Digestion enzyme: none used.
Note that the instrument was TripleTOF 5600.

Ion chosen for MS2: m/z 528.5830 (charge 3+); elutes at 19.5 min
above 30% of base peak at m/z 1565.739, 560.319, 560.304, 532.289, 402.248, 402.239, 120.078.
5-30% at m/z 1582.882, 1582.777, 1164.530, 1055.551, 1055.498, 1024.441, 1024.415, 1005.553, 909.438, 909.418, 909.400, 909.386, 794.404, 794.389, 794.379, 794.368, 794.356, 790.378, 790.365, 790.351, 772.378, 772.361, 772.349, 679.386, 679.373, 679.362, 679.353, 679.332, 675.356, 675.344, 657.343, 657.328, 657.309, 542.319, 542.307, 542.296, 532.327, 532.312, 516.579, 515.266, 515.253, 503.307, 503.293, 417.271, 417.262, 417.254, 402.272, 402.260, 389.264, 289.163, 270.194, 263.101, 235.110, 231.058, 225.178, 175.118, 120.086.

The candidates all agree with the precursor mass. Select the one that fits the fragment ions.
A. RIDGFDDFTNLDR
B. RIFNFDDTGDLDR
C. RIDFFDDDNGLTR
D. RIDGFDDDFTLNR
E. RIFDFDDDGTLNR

E, RIFDFDDDGTLNR. Looking at matched b and y ions, we get 2 for A, 3 for B, 10 for C, 5 for D and 14 for E.

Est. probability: 0.99
Fragment matches: 120.078 = immonium F; 175.118 = y1; 235.110 = internal-FD-CO; 263.101 = internal-FD; 270.194 = b2; 289.163 = y2; 389.264 = a3; 402.248 = y3; 417.262 = b3; 503.293 = y4; 515.266 = b4-NH3; 532.289 = b4; 542.307 = y5-H2O; 560.319 = y5; 657.328 = y6-H2O; 675.344 = y6; 679.353 = b5; 772.361 = y7-H2O; 790.365 = y7; 794.379 = b6; 909.418 = b7; 1024.441 = b8